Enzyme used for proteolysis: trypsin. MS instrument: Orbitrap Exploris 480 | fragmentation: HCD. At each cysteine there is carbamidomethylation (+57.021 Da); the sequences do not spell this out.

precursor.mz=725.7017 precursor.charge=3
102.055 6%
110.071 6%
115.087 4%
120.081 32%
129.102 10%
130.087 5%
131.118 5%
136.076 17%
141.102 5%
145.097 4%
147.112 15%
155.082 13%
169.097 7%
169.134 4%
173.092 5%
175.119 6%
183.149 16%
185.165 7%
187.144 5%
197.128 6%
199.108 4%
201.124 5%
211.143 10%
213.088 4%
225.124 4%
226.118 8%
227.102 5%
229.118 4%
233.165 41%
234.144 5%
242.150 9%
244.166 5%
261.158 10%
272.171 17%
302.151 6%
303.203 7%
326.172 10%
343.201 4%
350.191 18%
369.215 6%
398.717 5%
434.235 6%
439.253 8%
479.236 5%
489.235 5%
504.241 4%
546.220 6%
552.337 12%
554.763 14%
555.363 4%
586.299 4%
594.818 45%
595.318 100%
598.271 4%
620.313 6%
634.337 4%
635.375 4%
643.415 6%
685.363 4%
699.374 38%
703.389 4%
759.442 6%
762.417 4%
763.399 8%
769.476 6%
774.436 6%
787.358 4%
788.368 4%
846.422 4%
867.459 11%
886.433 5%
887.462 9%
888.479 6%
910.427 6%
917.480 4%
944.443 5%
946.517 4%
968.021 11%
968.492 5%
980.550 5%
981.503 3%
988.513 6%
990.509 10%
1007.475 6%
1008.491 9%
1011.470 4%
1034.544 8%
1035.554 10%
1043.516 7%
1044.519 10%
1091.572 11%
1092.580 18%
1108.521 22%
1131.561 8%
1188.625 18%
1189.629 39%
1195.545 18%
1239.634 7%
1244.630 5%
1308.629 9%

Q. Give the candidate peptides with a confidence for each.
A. PIDILM[+15.9949]PALSPTM[+15.9949]EEGTLSK
Conf.: almost certain, 99%
Other contenders: nothing close

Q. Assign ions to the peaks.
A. 147.112 is y1+, 234.144 is y2+, 634.337 is y6+, 910.427 is y8+, 1011.470 is y9+, 1108.521 is y10+, 554.763 is y10++, 1195.545 is y11+, 598.271 is y11++, 1308.629 is y12+, 211.143 is b2+, 326.172 is b3+, 439.253 is b4+, 552.337 is b5+, 699.374 is b6+, 867.459 is b8+, 980.550 is b9+, 129.102 is y1-H2O+, 130.087 is y1-NH3+, 846.422 is y8-CH4SO+, 1044.519 is y10-CH4SO+, 1244.630 is y12-CH4SO+, 635.375 is b6-CH4SO+, 183.149 is a2+, 369.215 is internal-PALS, 489.235 is internal-DILM[+15.9949], 102.055 is imm E
Further peaks fit a co-eluting peptide: FIPGFEDQLVGVK [z=2] - 261.158 is b2+, 303.203 is y3+, 643.415 is y6+, 1034.544 is y9+, 1091.572 is y10+, 1188.625 is y11+